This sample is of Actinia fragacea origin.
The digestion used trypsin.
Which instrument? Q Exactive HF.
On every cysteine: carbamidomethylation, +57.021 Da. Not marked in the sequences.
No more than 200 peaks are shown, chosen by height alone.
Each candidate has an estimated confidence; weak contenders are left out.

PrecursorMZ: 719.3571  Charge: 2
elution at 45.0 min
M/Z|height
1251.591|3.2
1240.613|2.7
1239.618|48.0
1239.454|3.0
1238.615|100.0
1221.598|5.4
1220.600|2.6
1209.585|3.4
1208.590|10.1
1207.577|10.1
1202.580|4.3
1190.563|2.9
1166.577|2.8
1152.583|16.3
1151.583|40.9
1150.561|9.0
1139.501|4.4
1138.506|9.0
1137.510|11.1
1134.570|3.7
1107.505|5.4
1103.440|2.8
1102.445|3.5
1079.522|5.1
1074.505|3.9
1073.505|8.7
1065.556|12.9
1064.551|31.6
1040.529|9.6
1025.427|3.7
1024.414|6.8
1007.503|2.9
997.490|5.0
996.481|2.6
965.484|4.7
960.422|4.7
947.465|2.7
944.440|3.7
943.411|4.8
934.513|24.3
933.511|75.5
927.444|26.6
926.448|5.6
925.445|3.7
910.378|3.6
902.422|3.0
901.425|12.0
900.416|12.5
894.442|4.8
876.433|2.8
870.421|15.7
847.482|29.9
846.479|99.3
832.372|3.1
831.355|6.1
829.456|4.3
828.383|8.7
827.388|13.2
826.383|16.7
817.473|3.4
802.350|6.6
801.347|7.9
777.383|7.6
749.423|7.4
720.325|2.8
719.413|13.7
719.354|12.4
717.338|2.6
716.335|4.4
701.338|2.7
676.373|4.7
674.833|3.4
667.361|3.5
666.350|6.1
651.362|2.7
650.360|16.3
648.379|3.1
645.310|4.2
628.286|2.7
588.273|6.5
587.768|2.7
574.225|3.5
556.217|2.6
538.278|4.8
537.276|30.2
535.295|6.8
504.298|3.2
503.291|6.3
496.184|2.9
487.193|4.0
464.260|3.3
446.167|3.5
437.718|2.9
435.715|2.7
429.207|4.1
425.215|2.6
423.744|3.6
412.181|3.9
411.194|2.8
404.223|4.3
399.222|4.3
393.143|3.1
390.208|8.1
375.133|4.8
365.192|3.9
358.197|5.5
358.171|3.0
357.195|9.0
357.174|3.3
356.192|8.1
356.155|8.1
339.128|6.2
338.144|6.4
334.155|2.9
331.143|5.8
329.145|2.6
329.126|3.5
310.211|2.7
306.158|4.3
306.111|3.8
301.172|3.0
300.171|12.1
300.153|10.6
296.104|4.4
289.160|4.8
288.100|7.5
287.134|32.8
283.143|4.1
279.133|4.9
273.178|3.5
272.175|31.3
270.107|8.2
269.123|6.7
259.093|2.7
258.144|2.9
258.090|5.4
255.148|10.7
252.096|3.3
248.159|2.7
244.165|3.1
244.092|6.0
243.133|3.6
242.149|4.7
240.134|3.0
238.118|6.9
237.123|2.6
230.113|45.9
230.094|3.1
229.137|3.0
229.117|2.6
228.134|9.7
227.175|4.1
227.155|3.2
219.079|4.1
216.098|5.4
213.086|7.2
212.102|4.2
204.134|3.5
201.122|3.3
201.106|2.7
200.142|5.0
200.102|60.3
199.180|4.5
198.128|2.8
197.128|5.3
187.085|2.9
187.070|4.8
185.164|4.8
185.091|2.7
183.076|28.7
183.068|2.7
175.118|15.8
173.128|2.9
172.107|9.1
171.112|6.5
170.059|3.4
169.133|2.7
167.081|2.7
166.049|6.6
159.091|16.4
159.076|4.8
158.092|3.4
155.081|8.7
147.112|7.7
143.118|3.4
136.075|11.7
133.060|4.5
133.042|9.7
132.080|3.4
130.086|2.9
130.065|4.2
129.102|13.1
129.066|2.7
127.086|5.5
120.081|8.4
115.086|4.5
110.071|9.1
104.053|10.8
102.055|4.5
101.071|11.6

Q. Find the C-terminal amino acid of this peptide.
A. That is arginine (R).

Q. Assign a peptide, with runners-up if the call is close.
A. AQSSMSPVIFTNR (90%)

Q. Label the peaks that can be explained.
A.
175.118 y1+
289.160 y2+
390.208 y3+
537.276 y4+
650.360 y5+
749.423 y6+
846.479 y7+
423.744 y7++
933.511 y8+
1064.551 y9+
1151.583 y10+
1238.615 y11+
200.102 b2+
287.134 b3+
158.092 y1-NH3+
829.456 y7-NH3+
1220.600 y11-H2O+
1221.598 y11-NH3+
674.833 y12-H2O++
183.076 b2-NH3+
269.123 b3-H2O+
270.107 b3-NH3+
356.155 b4-H2O+
487.193 b5-H2O+
574.225 b6-H2O+
172.107 a2+
719.354 prec++
167.081 int(SP-H2O)
169.133 int(PV-CO)
185.091 int(SP)
197.128 int(PV)
216.098 int(QS)
219.079 int(SM)
288.100 int(SSM-H2O)
306.111 int(SSM)
310.211 int(PVI)
393.143 int(SSMS)
101.071 imm Q
104.053 imm M
120.081 imm F
201.106 b2+ isotope
538.278 y4+ isotope
651.362 y5+ isotope
847.482 y7+ isotope
934.513 y8+ isotope
1065.556 y9+ isotope
1152.583 y10+ isotope
1239.618 y11+ isotope
1240.613 y11+ 2nd isotope

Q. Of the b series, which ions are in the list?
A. b2 and b3.

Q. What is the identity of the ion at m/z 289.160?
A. The ion y2+ accounts for m/z 289.160: the last 2 residues (NR), charge 1+.